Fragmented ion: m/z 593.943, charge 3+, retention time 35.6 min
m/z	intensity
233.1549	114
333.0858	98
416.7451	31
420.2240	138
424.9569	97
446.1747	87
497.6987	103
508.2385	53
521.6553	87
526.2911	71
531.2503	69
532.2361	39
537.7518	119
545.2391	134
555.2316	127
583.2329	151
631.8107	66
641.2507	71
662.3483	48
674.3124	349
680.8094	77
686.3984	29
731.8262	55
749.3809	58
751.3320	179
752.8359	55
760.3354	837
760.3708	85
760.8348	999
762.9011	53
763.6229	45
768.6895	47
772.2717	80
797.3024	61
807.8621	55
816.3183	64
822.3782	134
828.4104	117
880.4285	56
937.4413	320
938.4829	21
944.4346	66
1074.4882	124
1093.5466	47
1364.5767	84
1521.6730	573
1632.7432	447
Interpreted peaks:
420.2240: y4+
662.3483: y6+
749.3809: y7+
880.4285: y8+
937.4413: y9+
1074.4882: y10+
537.7518: y10++
674.3124: y12++
731.8262: y13++
760.3354: y14++
1632.7432: y15+
680.8094: b12++
531.2503: y5-H2O+
532.2361: y5-NH3+
751.3320: y14-H2O++
807.8621: y15-H2O++
333.0858: int(GDC[Carbamidomethyl])
446.1747: int(IGDC[Carbamidomethyl])
760.8348: y14++ isotope
Proposed peptide: FIGDC[Carbamidomethyl]LHGMSLEGTSR
Estimated probability: 0.99
Could also be: none in contention
Chemical formula: C74H118N22O25S2
Theoretical neutral mass: 1778.8080 Da
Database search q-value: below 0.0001
From protein: Two-component response regulator (CCNA_02783, A0A0H3CD37)
Position in protein: 334-349
Precursor neutral mass: 1778.807 Da
Order not fixed by the main ion series: C5-L6, L11-E12, G13-R16

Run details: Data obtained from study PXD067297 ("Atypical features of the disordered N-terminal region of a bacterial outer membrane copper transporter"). The sample was sourced from Caulobacter vibrioides NA1000. Recorded for this sample: strain: NA1000; medium: PYE. Protein digestion was performed with trypsin. Measurements were performed with timsTOF Pro as the instrument.